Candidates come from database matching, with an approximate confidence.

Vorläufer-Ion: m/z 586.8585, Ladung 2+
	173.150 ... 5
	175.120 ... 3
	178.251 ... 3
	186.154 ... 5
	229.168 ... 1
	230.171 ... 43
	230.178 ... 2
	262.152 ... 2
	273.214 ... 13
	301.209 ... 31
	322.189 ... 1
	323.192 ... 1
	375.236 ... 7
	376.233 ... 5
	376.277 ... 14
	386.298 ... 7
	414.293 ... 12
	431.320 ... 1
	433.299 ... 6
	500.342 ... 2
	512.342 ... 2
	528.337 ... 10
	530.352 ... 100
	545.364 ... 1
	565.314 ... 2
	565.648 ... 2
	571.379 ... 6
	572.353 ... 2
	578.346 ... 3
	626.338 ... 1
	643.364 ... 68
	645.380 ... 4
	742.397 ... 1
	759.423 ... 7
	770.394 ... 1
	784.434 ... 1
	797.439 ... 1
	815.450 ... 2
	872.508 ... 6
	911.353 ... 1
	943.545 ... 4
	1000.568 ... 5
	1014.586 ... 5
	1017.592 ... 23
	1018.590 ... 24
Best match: [+229.1629]-AINDPGK[+229.1629] [confident]
Modified residues: a TMT 6/10/11-plex tag on the N-terminus and a TMT 6/10/11-plex tag on K7
Calculated monoisotopic mass: 1171.6967 Da
Precursor error: +4.9 ppm
Share of listed intensity explained: 74%
Protein match: Hydrogenase, Fe-only (Dhaf_2037, B8FRF9)
Protein positions: 699-705
Neutral mass: 1171.702 Da
Residues whose order the peaks leave open: none
Annotation: {"cleaved tag": 230.171, "a1": 273.214, "b1": 301.209, "y4^2+": 323.192, "y1": 376.277, "a2": 386.298, "b2": 414.293, "y2": 433.299, "a3": 500.342, "y3-18": 512.342, "b3": 528.337, "y3": 530.352, "p-17^2+": 578.346, "b4-17": 626.338, "b4": 643.364, "y4": 645.380, "y5-17": 742.397, "y5": 759.423, "b6": 797.439, "y6": 872.508}

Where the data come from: The sample derives from Desulfitobacterium hafniense DCB-2. Sample conditions: strain: DCB-2; material: cells; extract: OFF-Gel peptide fraction; fraction: 06. Cleaved with trypsin. Fragmentation by HCD; spectra measured on Orbitrap Fusion Lumos.